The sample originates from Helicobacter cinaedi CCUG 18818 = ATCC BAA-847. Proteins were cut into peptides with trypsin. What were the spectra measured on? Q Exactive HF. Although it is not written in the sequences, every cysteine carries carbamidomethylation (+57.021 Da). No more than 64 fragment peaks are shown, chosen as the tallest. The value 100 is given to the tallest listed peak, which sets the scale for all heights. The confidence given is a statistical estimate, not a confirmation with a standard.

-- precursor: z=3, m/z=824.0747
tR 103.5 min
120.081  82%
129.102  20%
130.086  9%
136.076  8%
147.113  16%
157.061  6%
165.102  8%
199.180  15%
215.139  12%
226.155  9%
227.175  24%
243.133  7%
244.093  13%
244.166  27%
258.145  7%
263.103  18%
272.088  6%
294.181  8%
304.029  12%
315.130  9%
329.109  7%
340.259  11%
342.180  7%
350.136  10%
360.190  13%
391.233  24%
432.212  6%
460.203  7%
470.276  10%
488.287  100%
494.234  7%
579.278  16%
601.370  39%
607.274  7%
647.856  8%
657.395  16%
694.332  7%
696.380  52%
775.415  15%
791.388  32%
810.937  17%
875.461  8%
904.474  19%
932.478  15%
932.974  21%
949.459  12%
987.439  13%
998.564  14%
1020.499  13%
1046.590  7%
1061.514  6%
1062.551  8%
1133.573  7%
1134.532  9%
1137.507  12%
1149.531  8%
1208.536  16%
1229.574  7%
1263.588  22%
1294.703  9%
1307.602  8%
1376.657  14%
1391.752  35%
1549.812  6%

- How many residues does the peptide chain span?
  23 amino acid residues.

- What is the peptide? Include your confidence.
  FN(+0.98)SSGINEAGTPPPRPMDIPPFK (prob. 0.98)

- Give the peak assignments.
  120.081 is immonium F, 129.102 is y(1)-H2O, 130.086 is y(1)-NH3, 147.113 is y(1), 244.093 is int(NE), 258.145 is int(SGI), 263.103 is b(2), 294.181 is y(2), 315.130 is int(NEA), 342.180 is int(PPF), 350.136 is b(3), 391.233 is y(3), 470.276 is y(4)-H2O, 488.287 is y(4), 579.278 is a(6), 601.370 is y(5), 607.274 is b(6), 647.856 is y(11)^2, 694.332 is int(PPRPMD), 696.380 is y(12)^2, 775.415 is y(14)^2, 810.937 is y(15)^2, 875.461 is y(16)^2, 932.478 is y(17)^2, 932.974 is y(17)^2 13C, 1294.703 is y(11), 1391.752 is y(12), 1549.812 is y(14)

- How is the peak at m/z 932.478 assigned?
  The peak at m/z 932.478 is assigned to y(17)^2, which represents the last 17 residues (NEAGTPPPRPMDIPPFK), charge 2+.